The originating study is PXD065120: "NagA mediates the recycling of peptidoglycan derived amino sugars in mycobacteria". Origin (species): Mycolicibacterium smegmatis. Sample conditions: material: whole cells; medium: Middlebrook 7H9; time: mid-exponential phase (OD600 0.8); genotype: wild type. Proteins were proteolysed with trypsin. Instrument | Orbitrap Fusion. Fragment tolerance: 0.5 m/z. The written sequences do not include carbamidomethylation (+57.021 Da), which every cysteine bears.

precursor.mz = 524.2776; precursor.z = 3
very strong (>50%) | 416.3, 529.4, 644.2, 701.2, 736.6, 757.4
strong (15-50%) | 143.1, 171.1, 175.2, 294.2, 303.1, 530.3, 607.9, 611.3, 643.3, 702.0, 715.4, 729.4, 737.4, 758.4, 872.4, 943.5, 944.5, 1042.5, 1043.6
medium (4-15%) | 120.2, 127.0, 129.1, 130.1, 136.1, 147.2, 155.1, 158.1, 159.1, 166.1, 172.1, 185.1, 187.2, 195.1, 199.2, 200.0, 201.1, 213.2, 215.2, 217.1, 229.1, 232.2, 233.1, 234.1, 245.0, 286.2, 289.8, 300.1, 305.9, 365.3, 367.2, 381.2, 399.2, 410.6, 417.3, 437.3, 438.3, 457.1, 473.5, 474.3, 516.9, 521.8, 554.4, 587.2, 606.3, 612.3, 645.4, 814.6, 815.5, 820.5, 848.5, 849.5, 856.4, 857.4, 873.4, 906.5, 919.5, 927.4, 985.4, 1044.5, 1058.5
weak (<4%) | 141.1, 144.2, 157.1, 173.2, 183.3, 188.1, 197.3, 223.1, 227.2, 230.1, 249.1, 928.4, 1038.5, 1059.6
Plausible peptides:
#1 VAADRDEVADILAGR [almost certain, 99%]
PTMs: none | Elemental formula: C65H111N21O24 | Theoretical neutral mass: 1569.8111 Da | Mass error: -0.1 ppm | Share of listed intensity explained: 60% | Bond coverage: 13 of 14 | Protein's organism: Mycolicibacterium smegmatis | Precursor neutral mass: 1569.811 Da | Residues the ladder does not order: A3-D4
Peak identities: 175.2 -> y1; 232.2 -> y2; 303.1 -> y3; 416.3 -> y4; 529.4 -> y5; 644.2 -> y6; 715.4 -> y7; 814.6 -> y8; 943.5 -> y9; 1058.5 -> y10; 607.9 -> y11^2; 701.2 -> y13^2; 736.6 -> y14^2; 171.1 -> b2; 757.4 -> b7; 856.4 -> b8; 927.4 -> b9; 1042.5 -> b10; 521.8 -> b10^2; 157.1 -> y1-18; 158.1 -> y1-17; 215.2 -> y2-17; 286.2 -> y3-17; 611.3 -> b6-17; 143.1 -> a2; 417.3 -> y4+i; 530.3 -> y5+i; 612.3 -> b6-17+i; 645.4 -> y6+i; 758.4 -> b7+i; 815.5 -> y8+i; 857.4 -> b8+i; 928.4 -> b9+i; 1043.6 -> b10+i; 1059.6 -> y10+i